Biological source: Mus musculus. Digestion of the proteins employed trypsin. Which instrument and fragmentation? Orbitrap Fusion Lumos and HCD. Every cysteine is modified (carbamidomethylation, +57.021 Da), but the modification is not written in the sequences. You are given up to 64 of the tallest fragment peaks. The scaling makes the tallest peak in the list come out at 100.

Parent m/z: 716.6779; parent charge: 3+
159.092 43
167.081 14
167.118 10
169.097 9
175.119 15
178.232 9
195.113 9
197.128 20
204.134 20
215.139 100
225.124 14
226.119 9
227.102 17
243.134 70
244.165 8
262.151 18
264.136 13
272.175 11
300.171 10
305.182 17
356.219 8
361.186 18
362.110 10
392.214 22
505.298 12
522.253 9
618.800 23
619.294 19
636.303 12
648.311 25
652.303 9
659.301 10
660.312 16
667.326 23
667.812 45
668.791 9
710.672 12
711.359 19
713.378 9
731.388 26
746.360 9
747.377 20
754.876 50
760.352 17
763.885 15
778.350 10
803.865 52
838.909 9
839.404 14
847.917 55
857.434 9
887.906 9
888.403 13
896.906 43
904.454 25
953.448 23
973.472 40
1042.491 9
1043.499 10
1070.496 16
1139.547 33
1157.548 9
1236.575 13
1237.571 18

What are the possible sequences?
ELLWSAEHRS[+79.9663]QPELSTGK, near certain

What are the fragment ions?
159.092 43 immonium W
167.081 14 ?
167.118 10 ?
169.097 9 ?
175.119 15 ?
178.232 9 ?
195.113 9 ?
197.128 20 ?
204.134 20 y2
215.139 100 a2
225.124 14 b2-H2O
226.119 9 QP internal
227.102 17 PE internal
243.134 70 b2
244.165 8 ?
262.151 18 ?
264.136 13 ?
272.175 11 LW-CO internal
300.171 10 LW internal
305.182 17 y3
356.219 8 b3
361.186 18 ?
362.110 10 ?
392.214 22 y4
505.298 12 y5
522.253 9 ?
618.800 23 ?
619.294 19 ?
636.303 12 ?
648.311 25 ?
652.303 9 ?
659.301 10 ?
660.312 16 y11++
667.326 23 ?
667.812 45 ?
668.791 9 ?
710.672 12 precursor-H2O+++
711.359 19 y13-H3PO4++
713.378 9 y7-H2O
731.388 26 y7
746.360 9 ?
747.377 20 ?
754.876 50 y14-H3PO4++
760.352 17 y13++
763.885 15 ?
778.350 10 ?
803.865 52 y14++
838.909 9 ?
839.404 14 ?
847.917 55 y15-H3PO4++
857.434 9 ?
887.906 9 y15-H2O++
888.403 13 y15-H2O++ isotope
896.906 43 y15++
904.454 25 y16-H3PO4++
953.448 23 y16++
973.472 40 ?
1042.491 9 ?
1043.499 10 ?
1070.496 16 ?
1139.547 33 ?
1157.548 9 ?
1236.575 13 ?
1237.571 18 ?

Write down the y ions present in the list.
y2, y3, y4, y5, y7, y11, y13, y14, y15 and y16.